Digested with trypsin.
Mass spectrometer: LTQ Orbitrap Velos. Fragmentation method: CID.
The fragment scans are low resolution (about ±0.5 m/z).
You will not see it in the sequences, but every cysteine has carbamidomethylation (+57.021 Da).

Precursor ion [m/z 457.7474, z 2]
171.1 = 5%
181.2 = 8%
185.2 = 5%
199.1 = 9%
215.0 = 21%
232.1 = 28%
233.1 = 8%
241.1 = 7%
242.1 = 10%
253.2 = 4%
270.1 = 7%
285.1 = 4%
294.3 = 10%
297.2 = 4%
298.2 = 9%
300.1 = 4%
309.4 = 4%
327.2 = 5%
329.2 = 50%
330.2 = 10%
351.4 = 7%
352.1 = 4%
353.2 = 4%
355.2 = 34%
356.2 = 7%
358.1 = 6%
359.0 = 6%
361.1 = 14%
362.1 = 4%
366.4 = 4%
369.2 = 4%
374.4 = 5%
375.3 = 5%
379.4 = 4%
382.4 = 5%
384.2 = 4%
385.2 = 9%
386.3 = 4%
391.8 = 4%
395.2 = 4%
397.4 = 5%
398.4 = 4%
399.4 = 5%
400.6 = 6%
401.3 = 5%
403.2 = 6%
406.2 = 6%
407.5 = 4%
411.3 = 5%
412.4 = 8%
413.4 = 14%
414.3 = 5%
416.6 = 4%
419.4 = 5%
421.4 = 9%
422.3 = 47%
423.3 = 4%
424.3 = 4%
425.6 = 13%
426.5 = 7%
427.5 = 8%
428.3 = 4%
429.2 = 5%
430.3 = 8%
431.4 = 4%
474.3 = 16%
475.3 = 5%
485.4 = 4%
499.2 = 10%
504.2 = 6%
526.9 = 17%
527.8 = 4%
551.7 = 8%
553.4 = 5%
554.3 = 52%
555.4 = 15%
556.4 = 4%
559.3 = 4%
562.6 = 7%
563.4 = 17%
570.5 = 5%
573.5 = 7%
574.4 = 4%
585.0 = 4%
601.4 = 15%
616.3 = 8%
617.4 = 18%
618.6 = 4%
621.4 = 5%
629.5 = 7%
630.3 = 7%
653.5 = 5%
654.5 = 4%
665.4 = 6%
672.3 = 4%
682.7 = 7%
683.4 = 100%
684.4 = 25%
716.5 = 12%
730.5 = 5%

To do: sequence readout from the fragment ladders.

The precursor is at m/z 457.7474, its charge is 2+, and its neutral mass is 913.480 Da.

In the y series, reading runs from the C-terminus and begins at water plus a proton (19.018):
y 181.2: +162.2 = a gap of unknown composition
y 294.3: +113.1 = L/I
y 554.3: +260.0 = a gap that may be E + M, or F + L/I, or L/I + M(+15.99), or P + Y (this step gives no order)
y 683.4: +129.1 = E
From: last y ion; to: whole peptide (MH+); difference: 231.1 = a gap that may be A + C(+57.02) (this step gives no order)

b ladder (N-terminus first), start = proton (1.007):
b2 232.1: +231.1 = a gap that may be A + C(+57.02) (this step gives no order)
b3 361.1: +129.0 = E
b4 474.3: +113.2 = L/I
Remaining mass between the last b ion and MH+ - H2O: 422.2 = a gap of unknown composition

Given the precursor mass, the b ion at 474.3 and the y ion at 294.3 break bonds that are 146.9 apart: F

What the steps support is [231.1]ELFL[162.2]; they leave the rest open. L = Leu or Ile.

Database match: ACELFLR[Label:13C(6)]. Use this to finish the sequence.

- AC[Carbamidomethyl]: calculated 231.068, observed 231.1
- R[Label:13C(6)]: calculated 162.121, observed 162.2
Total: 913.479 Da calculated, 913.480 Da from the precursor.

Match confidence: 0.99
What each peak is:
683.4  y5
554.3  y4
422.3  y6²⁺
232.1  b2
684.4  y5 M+1
474.3  b4
555.4  y4 M+1
361.1  b3
294.3  y2
181.2  y1
665.4  y5-H2O
475.3  b4 M+1
424.3  y3-NH3
362.1  b3 M+1